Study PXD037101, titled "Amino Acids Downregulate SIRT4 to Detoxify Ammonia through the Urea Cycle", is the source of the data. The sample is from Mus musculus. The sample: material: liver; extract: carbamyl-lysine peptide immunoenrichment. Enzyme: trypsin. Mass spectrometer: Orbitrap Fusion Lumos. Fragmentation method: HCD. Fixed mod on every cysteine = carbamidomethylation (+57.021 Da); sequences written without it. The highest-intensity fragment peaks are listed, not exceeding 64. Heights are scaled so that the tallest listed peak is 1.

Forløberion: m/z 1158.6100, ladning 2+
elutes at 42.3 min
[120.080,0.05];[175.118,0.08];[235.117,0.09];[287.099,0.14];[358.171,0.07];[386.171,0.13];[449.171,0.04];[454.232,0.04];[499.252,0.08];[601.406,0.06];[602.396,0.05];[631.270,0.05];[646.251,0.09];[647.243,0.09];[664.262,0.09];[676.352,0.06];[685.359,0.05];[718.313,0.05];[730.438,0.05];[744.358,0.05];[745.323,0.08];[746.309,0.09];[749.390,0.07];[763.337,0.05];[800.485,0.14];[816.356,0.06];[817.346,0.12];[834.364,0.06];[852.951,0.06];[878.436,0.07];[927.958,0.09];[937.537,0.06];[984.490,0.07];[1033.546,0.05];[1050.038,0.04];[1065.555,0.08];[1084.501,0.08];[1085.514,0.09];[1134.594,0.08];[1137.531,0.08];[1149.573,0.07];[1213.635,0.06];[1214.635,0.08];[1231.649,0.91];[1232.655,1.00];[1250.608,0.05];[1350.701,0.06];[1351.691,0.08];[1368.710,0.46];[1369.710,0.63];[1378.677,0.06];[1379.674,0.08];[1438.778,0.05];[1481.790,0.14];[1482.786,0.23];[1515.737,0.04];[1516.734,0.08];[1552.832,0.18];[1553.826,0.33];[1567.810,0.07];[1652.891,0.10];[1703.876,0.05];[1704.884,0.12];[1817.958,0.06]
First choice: DGNVLLHEMQIQ(+0.98)HPTASLIAK - probable, 95%
Mods: deamidation on Q12; Molecular formula: C101H166N28O32S; Calculated monoisotopic mass: 2315.1944 Da; Precursor error: +4.8 ppm; Cleavages seen: 12 of 20; Measured neutral mass: 2315.205 Da; Residues whose order the peaks leave open: D1-N3, M9-Q10, P14-T15, A16-I19, A20-K21
Assignments: 602.396 y6 | 800.485 y8 | 937.537 y9 | 1438.778 y13 | 1567.810 y14 | 1704.884 y15 | 852.951 y15++ | 1817.958 y16 | 287.099 b3 | 386.171 b4 | 499.252 b5 | 749.390 b7 | 878.436 b8 | 1137.531 b10 | 1250.608 b11 | 1379.674 b12 | 1516.734 b13 | 1050.038 b19++ | 927.958 b17-H2O++ | 984.490 b18-H2O++ | 358.171 a4